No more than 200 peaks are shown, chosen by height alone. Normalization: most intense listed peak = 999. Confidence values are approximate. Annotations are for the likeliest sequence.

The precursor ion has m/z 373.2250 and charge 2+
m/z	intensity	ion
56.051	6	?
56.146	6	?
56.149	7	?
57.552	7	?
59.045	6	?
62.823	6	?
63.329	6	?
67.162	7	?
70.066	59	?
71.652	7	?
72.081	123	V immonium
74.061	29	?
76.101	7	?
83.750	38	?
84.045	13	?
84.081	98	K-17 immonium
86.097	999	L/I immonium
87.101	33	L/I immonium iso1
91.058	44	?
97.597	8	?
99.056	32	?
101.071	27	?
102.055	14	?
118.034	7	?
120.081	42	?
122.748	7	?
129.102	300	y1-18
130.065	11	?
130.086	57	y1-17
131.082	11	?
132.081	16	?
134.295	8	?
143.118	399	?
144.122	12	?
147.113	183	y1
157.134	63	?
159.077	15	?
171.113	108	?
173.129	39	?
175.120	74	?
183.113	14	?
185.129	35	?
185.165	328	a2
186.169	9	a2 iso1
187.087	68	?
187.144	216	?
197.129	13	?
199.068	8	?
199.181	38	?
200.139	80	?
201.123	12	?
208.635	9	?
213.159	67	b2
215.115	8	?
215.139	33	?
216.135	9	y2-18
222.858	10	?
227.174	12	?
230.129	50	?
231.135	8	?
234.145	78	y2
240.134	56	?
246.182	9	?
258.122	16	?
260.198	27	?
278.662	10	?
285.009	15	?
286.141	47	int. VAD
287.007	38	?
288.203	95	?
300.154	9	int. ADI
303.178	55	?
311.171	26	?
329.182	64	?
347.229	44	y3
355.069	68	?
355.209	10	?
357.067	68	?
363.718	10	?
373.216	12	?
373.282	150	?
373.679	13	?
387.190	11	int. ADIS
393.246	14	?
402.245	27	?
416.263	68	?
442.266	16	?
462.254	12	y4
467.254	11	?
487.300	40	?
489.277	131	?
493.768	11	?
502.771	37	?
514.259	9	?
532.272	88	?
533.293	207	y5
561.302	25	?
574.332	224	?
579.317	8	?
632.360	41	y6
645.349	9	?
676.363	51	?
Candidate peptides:
  LVADISK (very high)
Mods: none | Matched intensity: 45% | Backbone bonds with an ion: 6 of 6 | Stretches of unproven order: none

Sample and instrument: The specimen is from Arabidopsis thaliana. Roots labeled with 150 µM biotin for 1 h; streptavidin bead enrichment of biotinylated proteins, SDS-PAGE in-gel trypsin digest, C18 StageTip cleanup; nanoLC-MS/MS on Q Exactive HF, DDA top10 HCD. Experimental condition: strain: Col-0; material: root; treatment: biotin 150 µM, 1 h; extract: streptavidin pull-down of biotinylated proteins. Proteins were cut into peptides with trypsin. The experiment used Q Exactive HF as its mass spectrometer. The software merged each recognised isotope cluster into one peak at charge 1.